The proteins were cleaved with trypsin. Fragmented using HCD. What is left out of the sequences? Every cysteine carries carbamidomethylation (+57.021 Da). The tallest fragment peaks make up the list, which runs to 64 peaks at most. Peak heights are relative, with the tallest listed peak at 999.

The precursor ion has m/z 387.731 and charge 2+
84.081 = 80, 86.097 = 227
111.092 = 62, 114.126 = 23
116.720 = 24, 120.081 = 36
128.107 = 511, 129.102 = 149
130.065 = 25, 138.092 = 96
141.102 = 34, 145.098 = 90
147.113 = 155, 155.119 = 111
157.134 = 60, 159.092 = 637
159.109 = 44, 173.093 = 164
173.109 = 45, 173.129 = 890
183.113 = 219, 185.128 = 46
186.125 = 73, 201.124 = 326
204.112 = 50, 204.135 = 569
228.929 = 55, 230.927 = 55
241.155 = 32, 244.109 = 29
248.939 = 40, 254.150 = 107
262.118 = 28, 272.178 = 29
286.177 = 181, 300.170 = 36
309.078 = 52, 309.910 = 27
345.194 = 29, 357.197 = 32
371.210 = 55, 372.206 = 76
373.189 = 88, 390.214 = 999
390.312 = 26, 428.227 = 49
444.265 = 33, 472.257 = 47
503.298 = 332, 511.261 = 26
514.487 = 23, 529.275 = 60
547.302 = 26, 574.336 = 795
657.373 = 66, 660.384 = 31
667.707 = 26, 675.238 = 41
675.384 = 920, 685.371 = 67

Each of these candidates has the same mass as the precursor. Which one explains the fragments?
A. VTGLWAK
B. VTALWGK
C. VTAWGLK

B (VTALWGK).

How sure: 99%
Assignments: K-NH3 immonium at 84.081, L/I immonium at 86.097, y1-H2O at 129.102, int(TA-CO) at 145.098, y1 at 147.113, int(AL-CO) at 157.134, W immonium at 159.092, int(TA) at 173.093, a2 at 173.129, b2-H2O at 183.113, int(AL) at 185.128, y2-H2O at 186.125, b2 at 201.124, y2 at 204.135, int(WG) at 244.109, b3-H2O at 254.150, int(LW-CO) at 272.178, int(TAL) at 286.177, int(LW) at 300.170, int(ALW) at 371.210, y3-H2O at 372.206, y3-NH3 at 373.189, y3 at 390.214, int(ALWG) at 428.227, int(TALW) at 472.257, y4 at 503.298, y5 at 574.336, y6-H2O at 657.373, y6 at 675.384